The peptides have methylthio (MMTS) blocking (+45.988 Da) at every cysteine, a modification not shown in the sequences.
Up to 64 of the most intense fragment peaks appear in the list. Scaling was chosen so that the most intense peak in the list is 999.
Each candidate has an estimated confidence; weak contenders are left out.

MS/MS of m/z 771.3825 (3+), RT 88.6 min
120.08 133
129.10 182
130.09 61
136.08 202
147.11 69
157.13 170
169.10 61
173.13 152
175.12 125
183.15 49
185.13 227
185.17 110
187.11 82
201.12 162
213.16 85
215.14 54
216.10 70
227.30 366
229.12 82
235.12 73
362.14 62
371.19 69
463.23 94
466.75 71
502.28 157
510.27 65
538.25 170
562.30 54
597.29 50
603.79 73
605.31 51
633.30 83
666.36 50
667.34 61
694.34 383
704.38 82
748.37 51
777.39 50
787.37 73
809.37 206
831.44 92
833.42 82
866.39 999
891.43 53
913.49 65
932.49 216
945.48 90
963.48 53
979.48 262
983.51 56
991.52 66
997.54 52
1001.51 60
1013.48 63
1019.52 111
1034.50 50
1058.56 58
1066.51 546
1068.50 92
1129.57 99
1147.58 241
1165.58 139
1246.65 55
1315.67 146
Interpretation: LAADPHVEVSQVSIGDGVTLCR (99%)
Mods: only the fixed ones; Explained intensity: 68%; Bond coverage: 15 of 21; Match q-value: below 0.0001; From protein: S-adenosyl-L-methionine-dependent methyltransferases superfamily protein (At1g24735, F4IAT4); Residues: 267-288; Organism: Arabidopsis thaliana; Precursor neutral mass: 2311.126 Da; Order not fixed by the main ion series: L1-A2, A3-D4, P5-H6, G17-V18, T19-C21
Peaks accounted for: 157.13 a2; 169.10 int(VS-H2O); 173.13 int(SI-CO); 175.12 y1; 185.13 b2; 187.11 int(VS); 201.12 int(SI); 215.14 int(TL); 216.10 int(SQ); 229.12 int(VE); 235.12 int(PH); 371.19 b4; 463.23 int(PHVE); 466.75 b9(2+); 510.27 b10(2+); 538.25 y4; 562.30 int(PHVEV); 605.31 b6; 667.34 b13(2+); 694.34 y6; 704.38 b7; 809.37 y7; 833.42 b8; 866.39 y8; 932.49 b9; 979.48 y9; 991.52 a10; 1001.51 b10-H2O; 1019.52 b10; 1066.51 y10; 1129.57 b11-H2O; 1147.58 b11; 1165.58 y11; 1246.65 b12; 1315.67 b13-H2O

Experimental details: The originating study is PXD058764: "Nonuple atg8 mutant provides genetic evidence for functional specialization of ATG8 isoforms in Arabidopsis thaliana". Sample species: Arabidopsis thaliana. Experimental condition: strain: Col-0; material: seedlings, 7-day-old; extract: streptavidin pull-down of biotinylated proteins, on-bead trypsin digest. Protease: trypsin. Fragmentation by HCD; spectra measured on Orbitrap Exploris 480.